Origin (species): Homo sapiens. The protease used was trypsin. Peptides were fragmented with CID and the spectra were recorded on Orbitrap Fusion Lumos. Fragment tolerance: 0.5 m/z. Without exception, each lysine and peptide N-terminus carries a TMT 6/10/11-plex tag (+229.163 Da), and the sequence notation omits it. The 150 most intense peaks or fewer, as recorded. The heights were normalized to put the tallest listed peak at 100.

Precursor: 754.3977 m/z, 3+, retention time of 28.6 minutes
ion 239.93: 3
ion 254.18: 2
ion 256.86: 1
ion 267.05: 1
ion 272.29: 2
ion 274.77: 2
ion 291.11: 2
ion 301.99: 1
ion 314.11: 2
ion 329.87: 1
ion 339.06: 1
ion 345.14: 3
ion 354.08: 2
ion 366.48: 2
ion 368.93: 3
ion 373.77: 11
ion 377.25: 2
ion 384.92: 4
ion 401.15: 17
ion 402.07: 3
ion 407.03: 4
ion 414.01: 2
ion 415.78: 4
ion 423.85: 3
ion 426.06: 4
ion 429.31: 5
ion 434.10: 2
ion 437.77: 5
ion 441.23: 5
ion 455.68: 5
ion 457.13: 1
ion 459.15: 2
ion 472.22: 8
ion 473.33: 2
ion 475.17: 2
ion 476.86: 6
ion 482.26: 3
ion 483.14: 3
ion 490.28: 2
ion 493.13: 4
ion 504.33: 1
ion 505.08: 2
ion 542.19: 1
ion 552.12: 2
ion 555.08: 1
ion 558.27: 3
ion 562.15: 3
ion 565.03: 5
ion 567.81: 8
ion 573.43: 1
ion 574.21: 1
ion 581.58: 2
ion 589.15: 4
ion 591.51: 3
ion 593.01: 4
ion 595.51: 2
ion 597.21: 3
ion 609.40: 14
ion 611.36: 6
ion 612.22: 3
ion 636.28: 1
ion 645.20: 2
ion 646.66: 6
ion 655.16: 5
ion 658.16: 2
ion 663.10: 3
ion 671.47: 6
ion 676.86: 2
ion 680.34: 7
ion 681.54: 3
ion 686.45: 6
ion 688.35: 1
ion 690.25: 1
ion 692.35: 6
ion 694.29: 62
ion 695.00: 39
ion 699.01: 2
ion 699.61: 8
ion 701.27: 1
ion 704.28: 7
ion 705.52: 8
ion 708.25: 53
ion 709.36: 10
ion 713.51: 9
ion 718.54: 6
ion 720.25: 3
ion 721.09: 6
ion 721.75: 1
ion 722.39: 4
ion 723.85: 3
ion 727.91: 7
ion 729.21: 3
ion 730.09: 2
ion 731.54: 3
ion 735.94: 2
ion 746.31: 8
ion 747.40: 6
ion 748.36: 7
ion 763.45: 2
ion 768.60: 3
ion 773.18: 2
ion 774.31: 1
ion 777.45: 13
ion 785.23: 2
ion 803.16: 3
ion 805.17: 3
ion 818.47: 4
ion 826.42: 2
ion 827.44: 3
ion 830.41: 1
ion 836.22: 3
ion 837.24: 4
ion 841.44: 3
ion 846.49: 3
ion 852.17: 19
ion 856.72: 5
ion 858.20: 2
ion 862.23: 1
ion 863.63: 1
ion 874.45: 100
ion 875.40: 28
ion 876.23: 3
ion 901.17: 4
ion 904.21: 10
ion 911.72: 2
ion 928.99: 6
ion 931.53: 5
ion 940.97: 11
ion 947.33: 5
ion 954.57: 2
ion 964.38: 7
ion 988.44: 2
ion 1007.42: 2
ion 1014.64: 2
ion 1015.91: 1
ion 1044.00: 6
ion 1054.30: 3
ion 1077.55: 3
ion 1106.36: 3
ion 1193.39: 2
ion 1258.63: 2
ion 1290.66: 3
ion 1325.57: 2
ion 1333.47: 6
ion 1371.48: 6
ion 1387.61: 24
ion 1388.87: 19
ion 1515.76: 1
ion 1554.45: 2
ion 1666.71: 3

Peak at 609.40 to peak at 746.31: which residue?
With a residue mass of 137.06, histidine (H) matches the gap of 136.91.

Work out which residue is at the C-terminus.
Arginine, R.

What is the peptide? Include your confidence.
QNHHQPPTQQQPPLPER
Certainty: 99%

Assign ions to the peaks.
401.15: y3
611.36: y5
708.25: y6
964.38: y8
1290.66: y11
1387.61: y12
694.29: y12²⁺
472.22: b2
609.40: b3
746.31: b4
373.77: b4²⁺
713.51: b10²⁺
777.45: b11²⁺
1044.00: b16²⁺
874.45: b5 or b13²⁺
402.07: y3 13C
473.33: b2 13C
612.22: y5 13C
709.36: y6 13C

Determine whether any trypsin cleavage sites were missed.
No site was missed.